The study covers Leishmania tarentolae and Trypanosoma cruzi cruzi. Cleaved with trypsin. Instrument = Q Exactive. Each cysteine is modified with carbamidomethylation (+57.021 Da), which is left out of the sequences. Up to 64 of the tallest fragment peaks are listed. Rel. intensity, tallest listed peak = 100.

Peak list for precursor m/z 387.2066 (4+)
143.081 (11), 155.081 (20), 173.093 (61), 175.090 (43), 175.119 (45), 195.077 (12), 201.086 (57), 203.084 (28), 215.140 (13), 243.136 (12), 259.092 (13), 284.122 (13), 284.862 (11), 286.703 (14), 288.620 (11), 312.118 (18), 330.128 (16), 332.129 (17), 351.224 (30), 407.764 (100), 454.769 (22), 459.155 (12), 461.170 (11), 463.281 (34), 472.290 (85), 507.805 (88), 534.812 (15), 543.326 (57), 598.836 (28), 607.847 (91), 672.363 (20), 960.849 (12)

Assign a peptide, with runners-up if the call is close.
{"MAEEAAELEKLRR": "99%"}

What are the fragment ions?
y6²⁺ = 407.764, y10²⁺ = 607.847, y8²⁺ = 507.805, y7²⁺ = 472.290, internal AE-CO = 173.093, y9²⁺ = 543.326, internal AE = 201.086, y1 = 175.119, a2 = 175.090, y7-H2O²⁺ = 463.281, y5²⁺ = 351.224, y10-H2O²⁺ = 598.836, b2 = 203.084, y11²⁺ = 672.363, internal AEE-H2O = 312.118, b3 = 332.129, internal AEE = 330.128, y9-NH3²⁺ = 534.812, y4²⁺ = 286.703, internal EL-CO = 215.140, internal EE = 259.092, internal EL = 243.136, b4 = 461.170, internal AA = 143.081

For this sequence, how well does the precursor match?
Error in ppm: -0.5 (calculated m/z 387.2068).